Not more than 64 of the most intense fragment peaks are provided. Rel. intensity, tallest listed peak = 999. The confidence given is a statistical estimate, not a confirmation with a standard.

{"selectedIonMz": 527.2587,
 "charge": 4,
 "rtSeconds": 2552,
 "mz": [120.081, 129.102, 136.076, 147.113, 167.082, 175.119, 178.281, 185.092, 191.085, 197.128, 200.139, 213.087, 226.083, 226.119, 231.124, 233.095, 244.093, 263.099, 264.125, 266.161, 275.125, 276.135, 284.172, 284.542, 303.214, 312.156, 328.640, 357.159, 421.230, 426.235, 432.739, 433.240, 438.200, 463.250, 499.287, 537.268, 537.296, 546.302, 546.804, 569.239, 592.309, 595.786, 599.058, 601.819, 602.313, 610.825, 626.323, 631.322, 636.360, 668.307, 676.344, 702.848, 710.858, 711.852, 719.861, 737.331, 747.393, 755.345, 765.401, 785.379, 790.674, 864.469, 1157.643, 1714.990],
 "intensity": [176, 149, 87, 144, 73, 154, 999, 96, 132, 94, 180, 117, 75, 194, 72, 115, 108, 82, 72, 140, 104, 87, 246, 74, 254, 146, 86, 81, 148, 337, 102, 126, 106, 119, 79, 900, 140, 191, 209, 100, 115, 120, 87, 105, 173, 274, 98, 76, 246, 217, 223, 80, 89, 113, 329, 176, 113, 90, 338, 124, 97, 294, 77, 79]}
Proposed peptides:
1) VPDPQMSMENLVESKHHK (almost certain, 98%)
Modifications: none
Calculated monoisotopic mass: 2105.0034 Da
Precursor mass error: +1.1 ppm
From protein: Phosphatidylinositol 3-kinase catalytic subunit type 3 (PIK3C3, Q8NEB9)
Species: Homo sapiens
Residues the ladder does not order: V1-P2, P4-Q5, N10-L11, S14-K15
Peak assignments:
147.113,y_1
284.172,y_2
421.230,y_3
636.360,y_5
765.401,y_6
864.469,y_7
432.739,y_7^2+
546.302,y_9^2+
610.825,y_10^2+
676.344,y_11^2+
719.861,y_12^2+
785.379,y_13^2+
197.128,b_2
312.156,b_3
537.268,b_5
668.307,b_6
755.345,b_7
129.102,y_1-H2O
266.161,y_2-H2O
747.393,y_6-H2O
537.296,y_9-H2O^2+
601.819,y_10-H2O^2+
602.313,y_10-NH3^2+
710.858,y_12-H2O^2+
737.331,b_7-H2O
185.092,int. PD-CO
213.087,int. PD
226.083,int. EN-H2O
226.119,int. PQ
244.093,int. EN
275.125,int. HH
357.159,int. PQM
438.200,int. PDPQ
569.239,int. PDPQM
546.804,y_9^2+ 13C

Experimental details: The sample is from Homo sapiens. The study maps where GTP-bound Rab5a binds the human VPS34 lipid kinase complex II, using a Rab5a mutant carrying the crosslinking unnatural amino acid BrCO6K at position 84. Purified VPS34 alone or complex II was incubated with Rab5a-GTP-BrCO6K. The crosslinked gel band near 126 kDa from each reaction was analysed by LC-MS/MS to identify crosslinked residues. Experimental condition: material: SDS-PAGE gel band of crosslinked product (~126 kDa); treatment: crosslinking with Rab5a(Q79L)-GTP carrying BrCO6K at position 84; crosslinking partner: VPS34 complex II. Digestion: trypsin. Acquisition instrument: Orbitrap Fusion Lumos.